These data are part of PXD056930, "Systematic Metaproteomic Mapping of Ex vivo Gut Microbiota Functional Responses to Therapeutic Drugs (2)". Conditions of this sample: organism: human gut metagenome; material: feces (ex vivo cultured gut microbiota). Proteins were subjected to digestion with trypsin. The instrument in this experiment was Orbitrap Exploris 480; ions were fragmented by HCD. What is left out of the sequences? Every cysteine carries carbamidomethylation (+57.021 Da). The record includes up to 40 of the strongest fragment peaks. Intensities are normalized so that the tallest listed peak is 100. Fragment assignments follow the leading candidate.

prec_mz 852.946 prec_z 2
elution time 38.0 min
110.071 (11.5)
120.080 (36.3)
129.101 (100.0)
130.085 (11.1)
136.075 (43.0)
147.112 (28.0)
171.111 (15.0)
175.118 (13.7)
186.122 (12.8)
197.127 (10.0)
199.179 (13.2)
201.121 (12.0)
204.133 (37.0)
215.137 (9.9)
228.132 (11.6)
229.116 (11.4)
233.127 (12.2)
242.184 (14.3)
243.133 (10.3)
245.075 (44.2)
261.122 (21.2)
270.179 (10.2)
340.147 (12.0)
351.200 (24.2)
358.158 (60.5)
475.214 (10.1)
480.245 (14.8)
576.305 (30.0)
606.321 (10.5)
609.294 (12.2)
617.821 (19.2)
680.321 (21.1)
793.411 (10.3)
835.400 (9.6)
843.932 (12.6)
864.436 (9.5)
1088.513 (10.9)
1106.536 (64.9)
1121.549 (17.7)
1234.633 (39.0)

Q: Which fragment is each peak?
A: 147.112 is y1 +K | 204.133 is y2 +G | 351.200 is y3 +F | 480.245 is y4 +E | 680.321 is y6 +AE | 793.411 is y7 +I | 864.436 is y8 +A | 1106.536 is y11 +GNA | 1234.633 is y12 +K | 617.821 is y12^2+ | 245.075 is b2 +ED | 358.158 is b3 +L | 129.101 is y1-18 | 130.085 is y1-17 | 186.122 is y2-18 | 340.147 is b3-18 | 843.932 is p-18^2+ | 201.121 is internal DL-28 | 229.116 is internal DL | 242.184 is internal LK | 120.080 is F immonium

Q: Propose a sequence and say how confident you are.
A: {"EDLLKGNAAIAEEFGK": "99%"}

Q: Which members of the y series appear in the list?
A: y1, y2, y3, y4, y6, y7, y8, y11 and y12.

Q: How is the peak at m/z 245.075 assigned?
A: mz=245.075; ion=b2; description=the first 2 residues (ED), charge 1+

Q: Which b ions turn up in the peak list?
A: b2 and b3.

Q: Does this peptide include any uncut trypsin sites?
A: The number of missed sites is 1: after K5.